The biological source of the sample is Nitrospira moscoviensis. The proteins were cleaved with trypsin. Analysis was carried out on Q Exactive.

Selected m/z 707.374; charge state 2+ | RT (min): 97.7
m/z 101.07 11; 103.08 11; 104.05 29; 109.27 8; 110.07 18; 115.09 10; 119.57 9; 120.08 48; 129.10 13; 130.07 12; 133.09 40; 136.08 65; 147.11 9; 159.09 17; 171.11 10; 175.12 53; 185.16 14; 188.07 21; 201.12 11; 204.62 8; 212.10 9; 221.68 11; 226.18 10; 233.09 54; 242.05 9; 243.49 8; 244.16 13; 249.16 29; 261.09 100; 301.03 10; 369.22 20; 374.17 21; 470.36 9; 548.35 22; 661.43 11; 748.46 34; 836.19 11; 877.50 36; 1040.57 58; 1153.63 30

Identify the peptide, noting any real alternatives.
MELYESLFIIR (secure)

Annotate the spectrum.
b(2) at 261.09, immonium Y at 136.08, y(8) at 1040.57, a(2) at 233.09, y(1) at 175.12, immonium F at 120.08, y(7) at 877.50, y(6) at 748.46, y(9) at 1153.63, immonium M at 104.05, y(4) at 548.35, b(3) at 374.17, y(5) at 661.43, int SL at 201.12

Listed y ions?
y1, y4, y5, y6, y7, y8 and y9.